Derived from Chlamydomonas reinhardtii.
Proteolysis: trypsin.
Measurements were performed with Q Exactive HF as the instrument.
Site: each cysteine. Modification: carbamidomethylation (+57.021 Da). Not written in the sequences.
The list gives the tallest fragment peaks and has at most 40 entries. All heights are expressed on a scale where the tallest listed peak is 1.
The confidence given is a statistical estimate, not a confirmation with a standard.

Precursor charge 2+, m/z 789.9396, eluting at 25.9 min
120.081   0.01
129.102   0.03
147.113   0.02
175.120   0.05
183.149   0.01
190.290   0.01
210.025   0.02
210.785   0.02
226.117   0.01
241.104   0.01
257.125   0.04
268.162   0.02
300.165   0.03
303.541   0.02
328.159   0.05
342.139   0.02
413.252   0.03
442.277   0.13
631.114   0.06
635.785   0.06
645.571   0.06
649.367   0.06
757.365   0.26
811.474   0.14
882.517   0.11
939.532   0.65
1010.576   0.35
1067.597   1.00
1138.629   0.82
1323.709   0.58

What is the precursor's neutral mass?
It is 1577.865 Da, since (m/z − 1.00728) × 2 gives that value.

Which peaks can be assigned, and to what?
175.12: y1 +R, 442.28: y4 +PGL, 811.47: y7 +LQQ, 882.52: y8 +A, 939.53: y9 +G, 1010.58: y10 +A, 1067.60: y11 +G, 1138.63: y12 +A, 1323.71: y15 +GGA, 226.12: int QP, 257.13: int QQ

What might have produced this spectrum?
AALGGAAGAGALQQPGLR (99%)

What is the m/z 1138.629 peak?
The peak at m/z 1138.629 is assigned to y12, which represents the last 12 residues (AGAGALQQPGLR), charge 1+.